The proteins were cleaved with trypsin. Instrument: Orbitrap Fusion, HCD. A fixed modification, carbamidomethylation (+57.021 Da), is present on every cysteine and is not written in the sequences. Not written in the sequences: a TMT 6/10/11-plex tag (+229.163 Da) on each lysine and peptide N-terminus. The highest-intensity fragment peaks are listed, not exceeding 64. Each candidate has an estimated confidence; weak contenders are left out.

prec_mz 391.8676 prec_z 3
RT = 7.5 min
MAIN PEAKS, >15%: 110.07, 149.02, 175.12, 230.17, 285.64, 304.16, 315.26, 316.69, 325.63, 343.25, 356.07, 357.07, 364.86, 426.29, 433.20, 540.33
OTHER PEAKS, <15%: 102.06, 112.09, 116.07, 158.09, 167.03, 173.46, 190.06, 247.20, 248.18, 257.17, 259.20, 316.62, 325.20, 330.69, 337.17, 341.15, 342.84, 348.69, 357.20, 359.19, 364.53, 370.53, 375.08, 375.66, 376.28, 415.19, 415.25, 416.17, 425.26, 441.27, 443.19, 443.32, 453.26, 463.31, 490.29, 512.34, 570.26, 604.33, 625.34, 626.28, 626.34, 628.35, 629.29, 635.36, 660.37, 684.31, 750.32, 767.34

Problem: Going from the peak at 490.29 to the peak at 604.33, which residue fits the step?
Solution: Peak-to-peak difference 114.04; matches asparagine (N), residue mass 114.04.

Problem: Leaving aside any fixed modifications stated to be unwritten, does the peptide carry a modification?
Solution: Yes. Modification(s): oxidation on M2.

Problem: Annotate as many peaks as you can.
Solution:
- 110.07: immonium H
- 433.20: y3
- 315.26: a1
- 175.12: y1
- 230.17: intact tag
- 304.16: y2
- 540.33: b3-CH4SO
- 343.25: b1
- 285.64: y4²⁺
- 426.29: b2-CH4SO
- 370.53: precursor-CH4SO³⁺
- 570.26: y4
- 415.19: y3-H2O
- 158.09: y1-NH3
- 490.29: b2
- 767.34: y6-CH4SO
- 112.09: immonium R-NH3
- 604.33: b3
- 684.31: y5
- 416.17: y6²⁺
- 102.06: immonium E

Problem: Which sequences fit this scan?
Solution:
#1 IM[Oxidation]NHEER, near certain, 99%

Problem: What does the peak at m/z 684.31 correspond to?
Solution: The peak at m/z 684.31 comes from y5, that is, the last 5 residues (NHEER), charge 1+.

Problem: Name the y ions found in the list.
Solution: y1, y2, y3, y4, y5 and y6.

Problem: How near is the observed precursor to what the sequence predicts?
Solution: Calculation gives m/z 391.8676, hence an error of -0.1 ppm.

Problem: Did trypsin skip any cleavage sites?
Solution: Count: 0.